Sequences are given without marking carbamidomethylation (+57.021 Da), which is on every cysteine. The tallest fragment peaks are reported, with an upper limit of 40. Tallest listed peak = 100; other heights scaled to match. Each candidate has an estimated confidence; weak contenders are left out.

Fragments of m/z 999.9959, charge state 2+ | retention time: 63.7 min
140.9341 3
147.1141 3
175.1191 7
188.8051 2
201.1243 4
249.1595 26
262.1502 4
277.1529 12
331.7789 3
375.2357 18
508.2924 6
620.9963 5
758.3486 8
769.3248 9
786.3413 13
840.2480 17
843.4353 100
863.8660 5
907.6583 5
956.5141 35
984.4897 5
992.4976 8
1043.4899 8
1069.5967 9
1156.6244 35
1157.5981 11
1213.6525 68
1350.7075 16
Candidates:
#1 YIEENHGSILPANADLSR	confident
Theoretical neutral mass: 1997.9807 Da | Backbone bonds with an ion: 10 of 17 | Neutral mass: 1997.977 Da
Fragment matches:
175.1191	y1
201.1243	int. SI
249.1595	a2
262.1502	y2
277.1529	b2
375.2357	y3
758.3486	a6
769.3248	b6-NH3
786.3413	b6
843.4353	y8
956.5141	y9
1043.4899	b9
1069.5967	y10
1156.6244	y11
1213.6525	y12
1350.7075	y13

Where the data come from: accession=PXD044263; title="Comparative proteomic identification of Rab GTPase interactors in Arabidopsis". The sample derives from Arabidopsis thaliana. Experimental condition: strain: Col-0; material: roots; treatment: naphthyl acetic acid; dose: 5 µM; time: 3 days after treatment (17 days growth); medium: 0.3x Murashige and Skoog, 1% sucrose, liquid; extract: anti-GFP co-immunoprecipitation of crosslinked microsomes. Protease: trypsin. The experiment used Q Exactive as its mass spectrometer.